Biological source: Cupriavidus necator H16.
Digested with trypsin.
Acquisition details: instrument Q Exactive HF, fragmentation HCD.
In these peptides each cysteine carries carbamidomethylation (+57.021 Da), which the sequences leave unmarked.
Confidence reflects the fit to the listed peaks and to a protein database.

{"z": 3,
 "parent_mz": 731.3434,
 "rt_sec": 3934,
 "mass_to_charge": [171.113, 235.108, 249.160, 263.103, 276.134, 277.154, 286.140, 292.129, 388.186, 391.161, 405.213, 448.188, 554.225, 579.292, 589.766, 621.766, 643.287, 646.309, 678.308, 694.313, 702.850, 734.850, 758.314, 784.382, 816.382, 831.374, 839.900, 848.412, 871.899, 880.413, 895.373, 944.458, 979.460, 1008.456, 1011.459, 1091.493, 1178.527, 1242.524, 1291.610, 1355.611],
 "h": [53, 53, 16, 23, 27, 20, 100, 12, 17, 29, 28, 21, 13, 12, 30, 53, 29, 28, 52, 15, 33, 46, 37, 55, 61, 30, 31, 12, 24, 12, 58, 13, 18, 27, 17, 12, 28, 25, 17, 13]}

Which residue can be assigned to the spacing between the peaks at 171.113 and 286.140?
A residue mass of 115.027, that of aspartate (D), matches the observed gap of 115.027.

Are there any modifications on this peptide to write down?
Yes, record oxidation on M10 and oxidation on M16.

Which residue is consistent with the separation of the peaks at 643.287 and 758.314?
A residue mass of 115.027, that of aspartate (D), matches the observed gap of 115.027.

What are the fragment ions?
643.287 is y5, 758.314 is y6, 895.373 is y7, 448.188 is y7²⁺, 1008.456 is y8, 1242.524 is y10, 621.766 is y10²⁺, 1355.611 is y11, 678.308 is y11²⁺, 734.850 is y12²⁺, 816.382 is y13²⁺, 880.413 is y14²⁺, 1011.459 is y16²⁺, 171.113 is b2, 286.140 is b3, 579.292 is y5-CH4SO, 694.313 is y6-CH4SO, 831.374 is y7-CH4SO, 944.458 is y8-CH4SO, 1091.493 is y9-CH4SO, 1178.527 is y10-CH4SO, 589.766 is y10-CH4SO²⁺, 1291.610 is y11-CH4SO, 646.309 is y11-CH4SO²⁺, 702.850 is y12-CH4SO²⁺, 784.382 is y13-CH4SO²⁺, 848.412 is y14-CH4SO²⁺, 871.899 is y14-NH3²⁺, 979.460 is y16-CH4SO²⁺, 235.108 is SF internal, 249.160 is YL-CO internal, 263.103 is DF internal, 276.134 is FQ internal, 277.154 is YL internal, 292.129 is QY internal, 391.161 is DFQ internal, 405.213 is QYL internal, 554.225 is DFQY internal

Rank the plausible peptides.
* GIDFQYLLSM(+15.99)IHDSFM(+15.99)SR, confident, 99%

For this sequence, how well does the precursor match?
Against the calculated m/z of 731.3432, the error is +0.3 ppm.

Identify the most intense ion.
At m/z 286.140 the ion is b3, which denotes the first 3 residues (GID), charge 1+.

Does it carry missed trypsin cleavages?
It has none.